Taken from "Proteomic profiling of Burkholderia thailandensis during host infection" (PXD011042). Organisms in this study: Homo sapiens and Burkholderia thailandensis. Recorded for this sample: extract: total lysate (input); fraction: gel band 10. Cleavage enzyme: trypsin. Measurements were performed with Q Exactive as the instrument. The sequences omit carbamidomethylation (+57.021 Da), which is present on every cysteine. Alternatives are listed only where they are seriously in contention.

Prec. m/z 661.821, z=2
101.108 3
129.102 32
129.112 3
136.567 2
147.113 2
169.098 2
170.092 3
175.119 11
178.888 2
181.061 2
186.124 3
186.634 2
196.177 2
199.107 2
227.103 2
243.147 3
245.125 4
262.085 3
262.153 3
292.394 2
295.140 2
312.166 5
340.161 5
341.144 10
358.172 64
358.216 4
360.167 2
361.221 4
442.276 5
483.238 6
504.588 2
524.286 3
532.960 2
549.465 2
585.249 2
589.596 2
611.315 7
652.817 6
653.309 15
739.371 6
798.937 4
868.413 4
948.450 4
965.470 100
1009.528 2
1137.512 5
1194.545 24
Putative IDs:
#1 KGGDPEQSYVSR (99%)
Mods: none
Chemical formula: C55H87N17O21
Share of listed intensity explained: 77%
Residues whose order the peaks leave open: none
Fragment assignments:
101.108 3 a1
129.102 32 ?
129.112 3 immonium R
136.567 2 ?
147.113 2 ?
169.098 2 b2-17
170.092 3 ?
175.119 11 y1
178.888 2 ?
181.061 2 ?
186.124 3 b2
186.634 2 ?
196.177 2 ?
199.107 2 int. PE-28
227.103 2 int. PE
243.147 3 b3
245.125 4 y2-17
262.085 3 ?
262.153 3 y2
292.394 2 ?
295.140 2 ?
312.166 5 ?
340.161 5 b4-18
341.144 10 b4-17
358.172 64 b4
358.216 4 ?
360.167 2 ?
361.221 4 y3
442.276 5 ?
483.238 6 y8^2+
504.588 2 ?
524.286 3 y4
532.960 2 ?
549.465 2 ?
585.249 2 ?
589.596 2 ?
611.315 7 y5
652.817 6 prec-18^2+
653.309 15 prec-17^2+
739.371 6 y6
798.937 4 ?
868.413 4 y7
948.450 4 y8-17
965.470 100 y8
1009.528 2 ?
1137.512 5 y10
1194.545 24 y11